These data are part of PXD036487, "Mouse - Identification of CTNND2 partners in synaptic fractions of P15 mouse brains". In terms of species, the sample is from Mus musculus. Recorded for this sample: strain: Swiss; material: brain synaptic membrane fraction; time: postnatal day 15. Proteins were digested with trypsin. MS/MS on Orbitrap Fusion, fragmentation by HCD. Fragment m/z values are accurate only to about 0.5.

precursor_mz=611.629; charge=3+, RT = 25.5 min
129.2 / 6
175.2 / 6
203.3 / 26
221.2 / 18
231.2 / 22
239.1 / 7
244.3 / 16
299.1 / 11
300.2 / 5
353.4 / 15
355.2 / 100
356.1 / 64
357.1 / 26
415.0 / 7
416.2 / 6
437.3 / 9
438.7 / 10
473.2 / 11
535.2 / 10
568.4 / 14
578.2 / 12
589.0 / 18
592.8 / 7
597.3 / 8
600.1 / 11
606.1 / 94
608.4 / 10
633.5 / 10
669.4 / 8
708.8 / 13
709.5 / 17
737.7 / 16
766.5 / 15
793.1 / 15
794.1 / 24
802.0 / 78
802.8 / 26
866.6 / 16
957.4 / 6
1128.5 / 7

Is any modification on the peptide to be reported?
No.

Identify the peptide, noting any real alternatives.
* TEADGRVVEGNHMVYR, 0.99

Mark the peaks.
y(1) +R (175.2), y(3) +VY (437.3), y(4) +M (568.4), y(5)++ +H (353.4), y(7)++ +GN (438.7), y(12)++ (708.8), y(12)+++ (473.2), y(13)++ +D (766.5), y(14)++ +A (802.0), y(14)+++ (535.2), y(15)++ +E (866.6), y(15)+++ (578.2), b(2) +TE (231.2), b(8)++ (415.0), b(9) +E (957.4), b(11) +GN (1128.5), b(12)++ +H (633.5), y(14)-H2O++ (793.1)

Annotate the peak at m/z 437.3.
At m/z 437.3 the ion is y(3), which denotes the last 3 residues (VYR), charge 1+.

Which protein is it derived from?
Cytohesin-2 (Cyth2, P63034), residues 340 to 355.

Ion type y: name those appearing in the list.
y1, y3, y4, y5, y7, y12, y13, y14 and y15.

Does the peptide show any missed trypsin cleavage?
Missed after R6; count 1.